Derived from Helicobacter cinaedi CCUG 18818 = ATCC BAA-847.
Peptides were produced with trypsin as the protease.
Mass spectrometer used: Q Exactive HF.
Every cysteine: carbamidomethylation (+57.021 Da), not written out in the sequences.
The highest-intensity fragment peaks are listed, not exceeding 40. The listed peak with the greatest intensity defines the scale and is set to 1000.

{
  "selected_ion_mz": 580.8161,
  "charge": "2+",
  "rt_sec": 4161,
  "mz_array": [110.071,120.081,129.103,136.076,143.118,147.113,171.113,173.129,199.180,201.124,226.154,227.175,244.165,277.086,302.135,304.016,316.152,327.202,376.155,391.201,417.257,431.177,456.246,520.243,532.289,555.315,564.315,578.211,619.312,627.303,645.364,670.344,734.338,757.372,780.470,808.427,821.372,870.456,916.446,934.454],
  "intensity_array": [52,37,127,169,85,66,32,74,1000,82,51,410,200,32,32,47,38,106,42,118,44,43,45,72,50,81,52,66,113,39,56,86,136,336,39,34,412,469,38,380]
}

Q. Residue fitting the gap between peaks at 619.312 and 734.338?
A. gap=115.026; residue=aspartate (D); residue mass=115.027

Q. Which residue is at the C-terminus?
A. K = lysine.

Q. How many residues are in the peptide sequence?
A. The peptide has 10 residues.

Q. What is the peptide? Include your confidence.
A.
* LIISDVEM[+15.9949]PK, probability 99%

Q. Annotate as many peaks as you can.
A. {"y_1": 147.113, "y_2": 244.165, "y_3": 391.201, "y_4": 520.243, "y_5": 619.312, "y_6": 734.338, "y_7": 821.372, "y_8": 934.454, "b_2": 227.175, "y_1-H2O": 129.103, "y_2-H2O": 226.154, "y_3-CH4SO": 327.202, "y_4-CH4SO": 456.246, "y_5-CH4SO": 555.315, "y_6-CH4SO": 670.344, "y_7-CH4SO": 757.372, "y_8-CH4SO": 870.456, "y_8-H2O": 916.446, "a_2": 199.180, "int(IS-CO)": 173.129, "int(IS)": 201.124, "int(EM[+15.9949])": 277.086, "int(SDV)": 302.135, "int(ISD)": 316.152, "int(VEM[+15.9949])": 376.155, "int(SDVE)": 431.177}